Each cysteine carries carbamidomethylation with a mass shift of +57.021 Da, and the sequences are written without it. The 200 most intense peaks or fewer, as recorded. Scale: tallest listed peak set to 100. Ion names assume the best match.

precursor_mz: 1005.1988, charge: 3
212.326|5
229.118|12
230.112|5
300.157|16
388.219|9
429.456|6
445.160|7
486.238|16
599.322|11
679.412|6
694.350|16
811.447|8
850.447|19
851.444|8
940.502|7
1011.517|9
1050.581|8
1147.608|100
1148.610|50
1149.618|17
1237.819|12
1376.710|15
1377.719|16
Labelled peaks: b2 229.118, int TQ 230.112, b3 300.157, b4 486.238, b5 599.322, y6 694.350, y8 850.447, y8 iso1 851.444, y11 1147.608, y11 iso1 1148.610, y11 iso2 1149.618, y13 1376.710, y13 iso1 1377.719
Peptide candidates:
1. DLAWLQQADVVVAEVTQPSLGVGYELGR - 0.90
Theoretical neutral mass: 3012.5557 Da; Bonds covered: 8 of 27; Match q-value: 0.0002; Protein's organism: Sus scrofa

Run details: In terms of species, the sample is from Sus scrofa domesticus. Sample details: material: decellularized heart extracellular matrix hydrogel. The digest was prepared with trypsin. Setup: Q Exactive HF, HCD.